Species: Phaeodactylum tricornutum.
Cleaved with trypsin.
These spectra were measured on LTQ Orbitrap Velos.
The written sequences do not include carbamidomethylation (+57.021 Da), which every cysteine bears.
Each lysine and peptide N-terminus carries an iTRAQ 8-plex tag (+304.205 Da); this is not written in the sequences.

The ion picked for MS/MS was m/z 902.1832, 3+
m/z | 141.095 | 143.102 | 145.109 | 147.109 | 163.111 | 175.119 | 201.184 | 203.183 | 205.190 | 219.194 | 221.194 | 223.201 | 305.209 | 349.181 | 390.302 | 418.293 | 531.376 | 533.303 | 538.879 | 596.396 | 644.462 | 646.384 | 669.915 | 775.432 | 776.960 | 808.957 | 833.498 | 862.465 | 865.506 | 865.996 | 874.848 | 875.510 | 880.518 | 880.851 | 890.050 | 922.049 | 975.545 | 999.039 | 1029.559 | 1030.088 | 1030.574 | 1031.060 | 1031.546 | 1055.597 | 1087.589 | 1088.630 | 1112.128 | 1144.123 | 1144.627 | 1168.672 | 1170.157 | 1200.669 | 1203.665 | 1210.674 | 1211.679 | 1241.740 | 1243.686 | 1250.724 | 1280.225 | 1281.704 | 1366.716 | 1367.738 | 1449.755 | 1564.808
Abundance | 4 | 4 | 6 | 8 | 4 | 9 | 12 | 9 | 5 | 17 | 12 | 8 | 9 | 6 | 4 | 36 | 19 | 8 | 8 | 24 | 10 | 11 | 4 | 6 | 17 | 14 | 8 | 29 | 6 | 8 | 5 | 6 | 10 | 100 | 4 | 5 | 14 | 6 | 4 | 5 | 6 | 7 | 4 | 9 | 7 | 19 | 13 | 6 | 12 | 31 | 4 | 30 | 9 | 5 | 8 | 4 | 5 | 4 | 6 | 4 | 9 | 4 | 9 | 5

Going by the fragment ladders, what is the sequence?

Precursor m/z 902.1832, charge 3+, neutral mass 2703.528 Da.

We read the y series from the C-terminus, starting from water plus a proton (19.018):
y1 175.119: +156.101 = R
y3 349.181: +174.062 = perhaps S + S
y5 533.303: +184.122 = possibly A + L/I
y6 646.384: +113.081 = L/I
y7 775.432: +129.048 = E
y8 862.465: +87.033 = S
y9 975.545: +113.080 = L/I
y10 1088.630: +113.085 = L/I
y11 1203.665: +115.035 = D
y12 1366.716: +163.051 = Y
Step from the final y ion to the whole peptide (MH+): 1337.82 = a gap, not read here

With a proton (1.007) as the starting point, the b ladder from the N-terminus reads:
b1 418.293: +417.286 = L/I with the terminal +304.21
b2 531.376: +113.083 = L/I
b3 644.462: +113.086 = L/I

Given the precursor mass, the b ion at 644.462 and the y ion at 1366.716 break bonds that are 694.36 apart: a gap, not read here

These steps get as far as LLL<694.36>YDLLSEL<184.122><174.062>R, leaving the gaps open. L = Leu or Ile.

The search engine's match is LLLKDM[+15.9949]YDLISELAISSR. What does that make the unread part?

K[+304.2054]DM[+15.9949] weighs 694.363, for the gap of 694.36.
AI weighs 184.121, for the gap of 184.122.
SS weighs 174.064, for the gap of 174.062.
The whole peptide comes to 2703.534 Da, against 2703.528 measured.

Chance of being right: 99%
Assigned peaks:
mz,ion
880.851,parent-CH4SO+++
418.293,b1
862.465,y8
596.396,b5++
1088.630,y10
531.376,b2
808.957,b8++
975.545,y9
1112.128,y17-CH4SO++
1144.627,y17++ isotope
646.384,y6
644.462,b3
175.119,y1
1449.755,y13-CH4SO
1366.716,y12
1203.665,y11
533.303,y5
538.879,b4++
1031.060,y15++
1087.589,y16++
349.181,y3
775.432,y7
999.039,y15-CH4SO++
865.506,b9++
1144.123,y17++
922.049,b10++
1030.088,b12++
669.915,b6++
1170.157,b15-NH3++
390.302,a1